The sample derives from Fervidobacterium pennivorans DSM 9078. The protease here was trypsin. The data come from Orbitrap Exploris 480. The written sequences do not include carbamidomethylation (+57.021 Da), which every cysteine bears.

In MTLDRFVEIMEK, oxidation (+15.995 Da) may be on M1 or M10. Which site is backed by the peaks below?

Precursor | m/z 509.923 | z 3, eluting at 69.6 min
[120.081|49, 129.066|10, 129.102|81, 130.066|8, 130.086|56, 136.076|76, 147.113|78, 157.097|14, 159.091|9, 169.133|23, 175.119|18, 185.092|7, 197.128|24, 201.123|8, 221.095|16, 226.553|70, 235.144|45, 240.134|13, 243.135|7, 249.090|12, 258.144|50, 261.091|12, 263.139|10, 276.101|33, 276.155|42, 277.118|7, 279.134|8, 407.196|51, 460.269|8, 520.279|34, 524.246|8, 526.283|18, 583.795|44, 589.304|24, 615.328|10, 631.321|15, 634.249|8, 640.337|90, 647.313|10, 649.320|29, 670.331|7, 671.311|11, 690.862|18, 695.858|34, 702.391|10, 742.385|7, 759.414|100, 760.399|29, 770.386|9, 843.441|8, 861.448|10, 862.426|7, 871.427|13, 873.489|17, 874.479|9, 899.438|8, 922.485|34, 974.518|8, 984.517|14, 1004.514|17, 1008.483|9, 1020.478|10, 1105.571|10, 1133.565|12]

M1 is the modified position, so the peptide reads M(+15.99)TLDRFVEIMEK. The ions y3+ at 407.196, y9++ at 583.795 and y10++ at 640.337 fit M1 and not M10.

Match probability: 99%
Peak identities: y1+ at 147.113, y2+ at 276.155, y3+ at 407.196, y4+ at 520.279, y5+ at 649.320, y8++ at 526.283, y9++ at 583.795, y10++ at 640.337, y11++ at 690.862, b2+ at 249.090, b8+ at 1008.483, y1-H2O+ at 129.102, y1-NH3+ at 130.086, y2-H2O+ at 258.144, y2-NH3++ at 130.066, b2-CH4SO+ at 185.092, a2+ at 221.095, int(EI) at 243.135, int(ME) at 261.091, imm. F at 120.081